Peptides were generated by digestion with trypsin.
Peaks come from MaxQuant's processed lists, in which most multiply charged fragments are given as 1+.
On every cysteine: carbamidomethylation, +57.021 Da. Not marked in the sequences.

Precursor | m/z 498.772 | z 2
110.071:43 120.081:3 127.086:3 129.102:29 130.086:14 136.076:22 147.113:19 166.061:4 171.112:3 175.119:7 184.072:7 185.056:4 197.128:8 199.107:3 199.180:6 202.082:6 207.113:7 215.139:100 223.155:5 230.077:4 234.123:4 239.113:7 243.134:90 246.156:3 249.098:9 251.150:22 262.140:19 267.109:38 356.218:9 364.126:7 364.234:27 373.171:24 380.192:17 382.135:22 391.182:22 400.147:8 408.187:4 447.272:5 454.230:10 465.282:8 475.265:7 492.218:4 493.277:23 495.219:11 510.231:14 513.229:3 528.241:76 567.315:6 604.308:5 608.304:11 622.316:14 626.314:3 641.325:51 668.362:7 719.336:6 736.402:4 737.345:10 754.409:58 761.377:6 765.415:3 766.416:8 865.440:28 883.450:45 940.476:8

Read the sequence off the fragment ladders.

The uncharged mass of the precursor at m/z 498.772 (2+) is 995.529 Da.

y ladder, starting at 19.018 for water plus a proton, read from the C-terminus:
y1 147.113: +128.095 = K
y2 262.140: +115.027 = D
y3 391.182: +129.042 = E
y4 528.241: +137.059 = H
y5 641.325: +113.084 = L/I
y6 754.409: +113.084 = L/I
y7 883.450: +129.041 = E
Intact peptide (MH+) less the final y ion: 113.09 = L/I

b series | from N-terminus | start H+ (1.007):
b2 243.134: +242.127 = a gap that could be E + L/I, or K + N
b3 356.218: +113.084 = L/I

The peptide in the match is IEILHEDK, at 995.529 Da by calculation. Telling L from I takes more than these masses.

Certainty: secure
Fragment assignments:
- 147.113: y1+
- 262.140: y2+
- 391.182: y3+
- 528.241: y4+
- 641.325: y5+
- 754.409: y6+
- 883.450: y7+
- 243.134: b2+
- 356.218: b3+
- 129.102: y1-H2O+
- 130.086: y1-NH3+
- 373.171: y3-H2O+
- 510.231: y4-H2O+
- 736.402: y6-H2O+
- 865.440: y7-H2O+
- 215.139: a2+
- 223.155: int LH-CO
- 239.113: int HE-CO
- 249.098: int HE-H2O
- 251.150: int LH
- 267.109: int HE
- 364.126: int HED-H2O
- 364.234: int ILH
- 380.192: int LHE
- 382.135: int HED
- 493.277: int EILH
- 495.219: int LHED
- 110.071: Imm-H